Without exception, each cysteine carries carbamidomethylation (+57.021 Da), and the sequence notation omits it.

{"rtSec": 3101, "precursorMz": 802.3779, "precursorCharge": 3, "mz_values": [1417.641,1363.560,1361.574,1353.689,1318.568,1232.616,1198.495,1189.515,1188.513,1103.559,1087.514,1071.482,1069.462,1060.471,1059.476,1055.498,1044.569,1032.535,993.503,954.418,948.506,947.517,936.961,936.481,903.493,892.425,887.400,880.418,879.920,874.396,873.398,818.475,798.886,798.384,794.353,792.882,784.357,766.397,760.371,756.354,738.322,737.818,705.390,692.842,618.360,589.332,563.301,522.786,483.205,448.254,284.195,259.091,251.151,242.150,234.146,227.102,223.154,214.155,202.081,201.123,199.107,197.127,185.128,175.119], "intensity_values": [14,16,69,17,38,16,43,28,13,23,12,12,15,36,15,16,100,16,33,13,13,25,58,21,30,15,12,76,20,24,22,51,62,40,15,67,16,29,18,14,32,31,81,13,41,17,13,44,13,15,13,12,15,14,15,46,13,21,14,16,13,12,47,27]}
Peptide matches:
  SSAQTGEHGVDEYPEISGITTAR	90%
Elemental formula: C100H157N29O40
Calculated mass: 2404.1143 Da
Matched intensity: 31%
Cleavages seen: 10 of 22
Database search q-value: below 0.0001
Measured neutral mass: 2404.112 Da
Residues whose order the peaks leave open: S1-V10, G18-I19, T20-A22
Fragment matches: y(1) +R (175.119), y(4) +TTA (448.254), y(6) +GI (618.360), y(7) +S (705.390), y(8) +I (818.475), y(9) +E (947.517), y(10) +P (1044.569), y(10)(2+) (522.786), b(10) (954.418), b(11) +D (1069.462), b(12) +E (1198.495), b(13) +Y (1361.574), b(21)-18(2+) (1071.482)

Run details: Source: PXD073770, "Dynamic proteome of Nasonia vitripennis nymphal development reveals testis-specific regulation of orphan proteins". Sample origin: Nasonia vitripennis. Protease used: trypsin. The spectra were recorded on Q Exactive HF.